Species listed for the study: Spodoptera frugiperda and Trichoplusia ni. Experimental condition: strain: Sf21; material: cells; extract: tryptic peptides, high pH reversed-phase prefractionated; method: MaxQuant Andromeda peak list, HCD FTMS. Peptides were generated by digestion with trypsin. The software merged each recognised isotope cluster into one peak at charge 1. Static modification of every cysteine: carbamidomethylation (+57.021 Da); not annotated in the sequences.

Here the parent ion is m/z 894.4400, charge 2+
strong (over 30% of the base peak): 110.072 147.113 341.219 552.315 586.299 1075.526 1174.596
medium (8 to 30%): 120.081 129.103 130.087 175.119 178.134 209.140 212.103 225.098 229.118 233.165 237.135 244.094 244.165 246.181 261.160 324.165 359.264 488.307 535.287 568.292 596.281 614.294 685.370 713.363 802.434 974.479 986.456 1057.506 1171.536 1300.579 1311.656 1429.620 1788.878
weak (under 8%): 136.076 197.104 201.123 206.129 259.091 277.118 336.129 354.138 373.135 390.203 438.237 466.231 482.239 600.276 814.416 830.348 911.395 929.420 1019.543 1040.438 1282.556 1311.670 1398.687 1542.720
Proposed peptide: LFESHVTGDANEELVK - firm, 99%
Chemical formula: C78H122N20O28
Monoisotopic mass: 1786.8737 Da
Mass error: -4.6 ppm
Explained intensity: 67%
Cleavages seen: 12 of 15
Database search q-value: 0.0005
Measured neutral mass: 1786.865 Da
Ion assignments: 110.072 -> imm H; 120.081 -> imm F; 129.103 -> y1-H2O; 130.087 -> y1-NH3; 147.113 -> y1; 197.104 -> int(SH-CO); 201.123 -> int(VT); 209.140 -> int(HV-CO); 225.098 -> int(SH); 233.165 -> a2; 237.135 -> int(HV); 244.094 -> int(NE); 246.181 -> y2; 259.091 -> int(EE); 261.160 -> b2; 277.118 -> int(FE); 324.165 -> int(SHV); 359.264 -> y3; 373.135 -> int(NEE); 390.203 -> b3; 488.307 -> y4; 586.299 -> a5; 596.281 -> b5-H2O; 614.294 -> b5; 685.370 -> a6; 713.363 -> b6; 802.434 -> y7; 814.416 -> b7; 974.479 -> y9; 986.456 -> b9; 1075.526 -> y10; 1171.536 -> b11; 1174.596 -> y11; 1300.579 -> b12; 1311.656 -> y12; 1398.687 -> y13; 1429.620 -> b13; 1542.720 -> b14